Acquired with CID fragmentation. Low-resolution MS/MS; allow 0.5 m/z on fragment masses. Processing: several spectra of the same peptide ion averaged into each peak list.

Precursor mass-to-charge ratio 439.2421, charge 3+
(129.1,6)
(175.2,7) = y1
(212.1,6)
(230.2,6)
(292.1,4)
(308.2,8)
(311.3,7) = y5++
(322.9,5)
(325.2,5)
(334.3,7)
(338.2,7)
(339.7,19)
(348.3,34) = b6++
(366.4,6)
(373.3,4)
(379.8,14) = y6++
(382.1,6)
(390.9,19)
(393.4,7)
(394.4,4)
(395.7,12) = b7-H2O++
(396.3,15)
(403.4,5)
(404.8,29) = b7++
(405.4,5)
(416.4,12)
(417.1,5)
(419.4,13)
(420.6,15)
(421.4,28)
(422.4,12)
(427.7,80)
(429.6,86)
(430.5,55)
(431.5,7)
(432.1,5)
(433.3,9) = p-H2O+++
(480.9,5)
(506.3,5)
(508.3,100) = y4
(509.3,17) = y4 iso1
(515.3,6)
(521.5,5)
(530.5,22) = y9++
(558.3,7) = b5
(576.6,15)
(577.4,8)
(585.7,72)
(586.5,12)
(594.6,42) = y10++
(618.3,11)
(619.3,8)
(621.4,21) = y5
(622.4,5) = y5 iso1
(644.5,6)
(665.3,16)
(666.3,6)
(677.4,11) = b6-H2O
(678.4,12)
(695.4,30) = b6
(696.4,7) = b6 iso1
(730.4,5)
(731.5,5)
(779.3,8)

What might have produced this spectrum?
KQVSDHIAVYR
Est. probability: 99%